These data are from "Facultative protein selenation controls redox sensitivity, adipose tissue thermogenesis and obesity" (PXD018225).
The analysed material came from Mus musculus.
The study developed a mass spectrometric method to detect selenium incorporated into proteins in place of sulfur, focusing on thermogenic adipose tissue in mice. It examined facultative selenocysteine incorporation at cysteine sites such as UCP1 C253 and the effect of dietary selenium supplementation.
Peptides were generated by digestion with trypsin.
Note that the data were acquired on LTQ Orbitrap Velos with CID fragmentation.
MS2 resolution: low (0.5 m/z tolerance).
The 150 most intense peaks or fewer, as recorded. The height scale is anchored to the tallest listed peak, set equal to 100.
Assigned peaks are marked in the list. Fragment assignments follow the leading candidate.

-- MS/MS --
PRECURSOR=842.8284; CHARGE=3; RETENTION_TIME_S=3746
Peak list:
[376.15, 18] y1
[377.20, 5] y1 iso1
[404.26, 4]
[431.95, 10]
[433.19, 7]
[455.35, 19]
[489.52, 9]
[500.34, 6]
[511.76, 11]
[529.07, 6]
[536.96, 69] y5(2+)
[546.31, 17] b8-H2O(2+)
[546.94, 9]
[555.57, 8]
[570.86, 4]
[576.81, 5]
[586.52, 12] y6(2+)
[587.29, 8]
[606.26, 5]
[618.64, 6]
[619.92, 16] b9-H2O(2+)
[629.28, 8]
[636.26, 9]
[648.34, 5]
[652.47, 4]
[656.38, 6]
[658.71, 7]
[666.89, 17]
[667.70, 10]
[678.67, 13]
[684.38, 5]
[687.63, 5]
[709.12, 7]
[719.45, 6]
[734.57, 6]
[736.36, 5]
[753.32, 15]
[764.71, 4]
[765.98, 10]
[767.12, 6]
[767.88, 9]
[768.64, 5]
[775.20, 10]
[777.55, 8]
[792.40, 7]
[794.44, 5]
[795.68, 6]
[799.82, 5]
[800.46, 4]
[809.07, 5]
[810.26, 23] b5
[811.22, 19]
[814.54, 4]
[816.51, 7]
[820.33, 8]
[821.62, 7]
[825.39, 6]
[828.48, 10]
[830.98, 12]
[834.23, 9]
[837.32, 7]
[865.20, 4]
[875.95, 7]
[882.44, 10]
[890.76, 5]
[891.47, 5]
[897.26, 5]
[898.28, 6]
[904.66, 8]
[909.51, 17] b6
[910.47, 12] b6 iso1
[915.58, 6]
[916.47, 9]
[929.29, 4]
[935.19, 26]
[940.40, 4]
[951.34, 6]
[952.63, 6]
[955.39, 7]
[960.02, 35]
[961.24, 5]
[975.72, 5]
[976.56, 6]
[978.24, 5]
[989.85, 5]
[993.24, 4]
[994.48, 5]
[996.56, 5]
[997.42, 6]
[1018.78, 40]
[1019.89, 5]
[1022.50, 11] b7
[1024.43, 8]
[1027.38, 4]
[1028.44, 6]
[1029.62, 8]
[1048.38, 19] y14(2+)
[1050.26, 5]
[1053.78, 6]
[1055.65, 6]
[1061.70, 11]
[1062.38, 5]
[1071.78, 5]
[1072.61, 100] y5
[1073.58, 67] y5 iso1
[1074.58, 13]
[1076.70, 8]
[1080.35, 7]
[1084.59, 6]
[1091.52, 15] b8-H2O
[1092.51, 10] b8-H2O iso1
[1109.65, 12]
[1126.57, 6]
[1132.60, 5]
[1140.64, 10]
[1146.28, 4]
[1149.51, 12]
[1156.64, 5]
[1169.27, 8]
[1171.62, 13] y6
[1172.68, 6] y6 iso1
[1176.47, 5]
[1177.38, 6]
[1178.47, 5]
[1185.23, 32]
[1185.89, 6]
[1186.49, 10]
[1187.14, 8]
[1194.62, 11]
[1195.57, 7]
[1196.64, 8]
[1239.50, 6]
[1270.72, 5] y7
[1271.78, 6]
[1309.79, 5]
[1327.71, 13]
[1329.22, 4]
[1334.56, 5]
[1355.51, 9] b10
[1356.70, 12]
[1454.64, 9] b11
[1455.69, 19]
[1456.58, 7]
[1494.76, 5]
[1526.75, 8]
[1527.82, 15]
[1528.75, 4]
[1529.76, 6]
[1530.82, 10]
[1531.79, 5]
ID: [TMT6plex]-SDQSYVISFVVPNQK[TMT6plex]K[TMT6plex], almost certain
PTMs: a TMT 6/10/11-plex tag on the N-terminus, a TMT 6/10/11-plex tag on K15 and a TMT 6/10/11-plex tag on K16
Formula: C107[13C]12H191N24[15N]3O32
Monoisotopic mass: 2525.4462 Da
Cleavages seen: 8 of 15
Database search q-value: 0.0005
Taxon: Mus musculus
Order not shown by the fragments: S1-D2, Q3-Y5, S8-F9, P12-K15